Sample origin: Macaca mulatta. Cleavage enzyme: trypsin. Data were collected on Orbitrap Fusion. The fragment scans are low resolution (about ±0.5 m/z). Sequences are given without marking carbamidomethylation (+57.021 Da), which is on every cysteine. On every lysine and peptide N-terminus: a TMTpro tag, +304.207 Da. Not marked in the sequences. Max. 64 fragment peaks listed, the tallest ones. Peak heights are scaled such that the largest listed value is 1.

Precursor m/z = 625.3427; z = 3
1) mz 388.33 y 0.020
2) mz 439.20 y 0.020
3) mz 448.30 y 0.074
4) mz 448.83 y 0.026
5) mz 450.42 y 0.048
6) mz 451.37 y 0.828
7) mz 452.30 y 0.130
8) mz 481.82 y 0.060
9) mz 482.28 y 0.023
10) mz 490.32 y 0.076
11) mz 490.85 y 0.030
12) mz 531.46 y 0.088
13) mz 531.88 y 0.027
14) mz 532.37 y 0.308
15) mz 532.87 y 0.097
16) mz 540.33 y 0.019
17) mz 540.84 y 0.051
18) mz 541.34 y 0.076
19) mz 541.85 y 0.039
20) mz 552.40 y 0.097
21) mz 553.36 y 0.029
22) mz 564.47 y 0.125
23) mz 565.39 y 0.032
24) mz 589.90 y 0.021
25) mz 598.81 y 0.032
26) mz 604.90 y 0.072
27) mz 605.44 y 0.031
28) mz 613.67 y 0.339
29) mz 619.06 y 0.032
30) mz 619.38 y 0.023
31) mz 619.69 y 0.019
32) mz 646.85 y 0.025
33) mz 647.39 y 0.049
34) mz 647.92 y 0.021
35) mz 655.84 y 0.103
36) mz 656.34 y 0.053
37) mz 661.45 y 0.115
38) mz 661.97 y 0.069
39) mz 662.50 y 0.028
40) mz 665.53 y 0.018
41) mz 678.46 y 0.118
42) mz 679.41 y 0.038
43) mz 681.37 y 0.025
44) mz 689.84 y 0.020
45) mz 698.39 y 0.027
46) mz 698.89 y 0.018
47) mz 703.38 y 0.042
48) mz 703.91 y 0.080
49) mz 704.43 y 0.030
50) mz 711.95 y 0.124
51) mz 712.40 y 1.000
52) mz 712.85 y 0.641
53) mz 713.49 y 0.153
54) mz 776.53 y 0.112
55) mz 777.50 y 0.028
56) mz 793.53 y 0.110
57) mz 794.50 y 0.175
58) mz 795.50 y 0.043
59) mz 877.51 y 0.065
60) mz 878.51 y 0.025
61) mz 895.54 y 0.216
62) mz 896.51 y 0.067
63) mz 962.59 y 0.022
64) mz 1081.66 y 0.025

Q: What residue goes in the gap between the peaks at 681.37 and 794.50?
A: Taking the difference yields 113.13, in agreement with leucine or isoleucine (L/I), residue mass 113.08.

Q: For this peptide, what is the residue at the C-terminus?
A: K, that is, lysine.

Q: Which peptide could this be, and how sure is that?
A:
  SSSDLTWDNLK - confident

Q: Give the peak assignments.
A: 448.30 is b6++, 451.37 is y1, 452.30 is y1 iso1, 490.32 is y5++, 540.84 is y6++, 564.47 is y2, 565.39 is y2 iso1, 598.81 is b8++, 655.84 is b9++, 661.45 is y3-NH3, 678.46 is y3, 679.41 is y3 iso1, 681.37 is b4, 698.39 is y9++, 712.40 is b10++, 776.53 is y4-NH3, 777.50 is y4-NH3 iso1, 793.53 is y4, 794.50 is b5, 795.50 is b5 iso1, 877.51 is b6-H2O, 878.51 is b6-H2O iso1, 895.54 is b6, 896.51 is b6 iso1, 1081.66 is b7

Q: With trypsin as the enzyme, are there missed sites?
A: The peptide contains none.

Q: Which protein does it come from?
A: Serotransferrin (TF, F7DHR8), residues 454 to 464; number of other genes with the same peptide: 1.

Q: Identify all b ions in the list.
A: b4, b5, b6, b7, b8, b9 and b10.